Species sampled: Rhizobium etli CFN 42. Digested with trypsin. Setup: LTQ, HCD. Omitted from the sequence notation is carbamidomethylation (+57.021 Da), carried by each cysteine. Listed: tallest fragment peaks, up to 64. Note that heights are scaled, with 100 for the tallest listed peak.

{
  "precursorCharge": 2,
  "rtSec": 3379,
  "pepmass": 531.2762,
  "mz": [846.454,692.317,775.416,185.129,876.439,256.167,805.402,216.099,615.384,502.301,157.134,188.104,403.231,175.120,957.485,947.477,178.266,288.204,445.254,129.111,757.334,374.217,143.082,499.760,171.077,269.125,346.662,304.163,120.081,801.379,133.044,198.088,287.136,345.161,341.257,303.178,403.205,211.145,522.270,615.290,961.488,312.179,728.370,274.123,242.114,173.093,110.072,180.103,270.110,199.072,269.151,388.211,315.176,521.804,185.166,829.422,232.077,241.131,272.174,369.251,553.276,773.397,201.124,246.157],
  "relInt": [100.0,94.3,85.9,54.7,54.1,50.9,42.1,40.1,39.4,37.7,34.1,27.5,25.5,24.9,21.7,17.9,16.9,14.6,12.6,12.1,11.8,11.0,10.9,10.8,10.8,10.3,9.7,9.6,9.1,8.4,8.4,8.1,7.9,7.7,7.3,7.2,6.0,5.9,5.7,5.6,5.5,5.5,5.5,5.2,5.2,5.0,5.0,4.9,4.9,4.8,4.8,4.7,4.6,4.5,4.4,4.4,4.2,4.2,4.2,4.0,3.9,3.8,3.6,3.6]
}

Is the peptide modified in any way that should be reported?
None.

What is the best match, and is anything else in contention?
NTACLVVER (near certain)

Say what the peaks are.
133.04 immonium C(cam) | 173.09 internal-TA | 175.12 y1+ | 188.10 a2+ | 198.09 b2-H2O+ | 199.07 b2-NH3+ | 216.10 b2+ | 232.08 internal-AC | 269.13 b3-H2O+ | 270.11 b3-NH3+ | 274.12 internal-CL | 287.14 b3+ | 304.16 y2+ | 345.16 internal-ACL | 388.21 y6++ | 403.23 y3+ | 502.30 y4+ | 522.27 parent-H2O++ | 615.38 y5+ | 775.42 y6+ | 829.42 y7-NH3+ | 846.45 y7+
Further peaks fit a co-eluting peptide: LAALCSAAGAR, charge 2, m/z 530.79; its peaks: 185.13 b2+ | 246.16 y2+ | 256.17 b3+ | 303.18 y3+ | 369.25 b4+ | 374.22 y4+ | 445.25 y5+ | 692.32 y7+ | 805.40 y8+ | 876.44 y9+ | 947.48 y10+